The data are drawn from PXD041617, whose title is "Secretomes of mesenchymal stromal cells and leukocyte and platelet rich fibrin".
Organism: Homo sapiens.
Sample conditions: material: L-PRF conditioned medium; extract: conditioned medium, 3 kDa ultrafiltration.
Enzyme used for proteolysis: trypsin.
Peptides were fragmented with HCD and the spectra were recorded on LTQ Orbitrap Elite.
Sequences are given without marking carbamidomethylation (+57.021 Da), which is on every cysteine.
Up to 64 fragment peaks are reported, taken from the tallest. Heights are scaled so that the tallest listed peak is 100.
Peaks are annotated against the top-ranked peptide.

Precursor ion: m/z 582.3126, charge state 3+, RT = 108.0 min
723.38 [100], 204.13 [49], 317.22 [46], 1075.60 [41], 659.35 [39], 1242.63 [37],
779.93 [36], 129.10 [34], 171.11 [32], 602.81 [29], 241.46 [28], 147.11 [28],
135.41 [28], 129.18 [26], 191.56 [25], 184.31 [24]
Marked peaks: y1 (147.11); y2 (204.13); y3 (317.22); y9 (1075.60); y10++ (602.81); y11++ (659.35); y13++ (723.38); y14++ (779.93); y1-H2O (129.10); LG internal (171.11)
Rank 1: ADLGALELWRTSDLGK
Confidence: 0.99
Runners-up: nothing close
PTMs: none; Molecular formula: C77H125N21O25; Error: +0.2 ppm; Organism: Homo sapiens; Observed mass: 1743.916 Da